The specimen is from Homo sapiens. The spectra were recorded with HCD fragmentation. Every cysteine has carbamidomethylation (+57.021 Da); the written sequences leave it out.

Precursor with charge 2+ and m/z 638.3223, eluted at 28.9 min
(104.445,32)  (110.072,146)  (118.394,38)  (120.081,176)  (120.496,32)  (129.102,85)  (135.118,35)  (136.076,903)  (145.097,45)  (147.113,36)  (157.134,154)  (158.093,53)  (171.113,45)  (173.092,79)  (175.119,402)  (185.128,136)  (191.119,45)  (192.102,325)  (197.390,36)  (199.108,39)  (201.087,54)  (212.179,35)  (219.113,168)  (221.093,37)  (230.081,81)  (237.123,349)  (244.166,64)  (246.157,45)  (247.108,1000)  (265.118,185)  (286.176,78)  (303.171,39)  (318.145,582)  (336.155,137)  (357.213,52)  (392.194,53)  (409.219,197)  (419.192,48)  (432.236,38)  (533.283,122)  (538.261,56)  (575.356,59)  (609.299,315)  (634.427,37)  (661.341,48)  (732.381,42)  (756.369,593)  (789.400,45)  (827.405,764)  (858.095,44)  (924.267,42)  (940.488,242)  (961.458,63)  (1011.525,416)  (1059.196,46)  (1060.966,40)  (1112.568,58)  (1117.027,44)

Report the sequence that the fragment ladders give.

Precursor: m/z 638.3223; charge: 2+; neutral mass: 1274.630 Da.

The y series is read from the C-terminus and starts from water plus a proton (19.018):
y1 175.119: +156.101 = R
y2 246.157: +71.038 = A
y3 409.219: +163.062 = Y
y4 538.261: +129.042 = E
y5 609.299: +71.038 = A
y6 756.369: +147.070 = F
y7 827.405: +71.036 = A
y8 940.488: +113.083 = L/I
y9 1011.525: +71.037 = A
y10 1112.568: +101.043 = T
Subtract the last y ion from the whole peptide (MH+): 163.07 = Y

b series, read from the N-terminus, beginning at a proton (1.007):
b2 265.118: +264.111 = a gap, perhaps T + Y
b3 336.155: +71.037 = A

We match the spectrum to YTALAFAEYAR, calculated mass 1274.630 Da. The steps do not tell L from I, so the letters chosen there are not shown by the ladders.

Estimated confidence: confident
Ions assigned: y1 at 175.119, y2 at 246.157, y3 at 409.219, y4 at 538.261, y5 at 609.299, y6 at 756.369, y7 at 827.405, y8 at 940.488, y9 at 1011.525, y10 at 1112.568, b2 at 265.118, b3 at 336.155, y1-17 at 158.093, y3-17 at 392.194, b2-18 at 247.108, b3-18 at 318.145, a2 at 237.123, internal TA-28 at 145.097, internal AL-28 at 157.134, internal TA at 173.092, internal AL at 185.128, internal AF-28 at 191.119, internal AE at 201.087, internal AF at 219.113, internal TAL at 286.176, internal TALA at 357.213, internal AFAE at 419.192, imm F at 120.081, imm Y at 136.076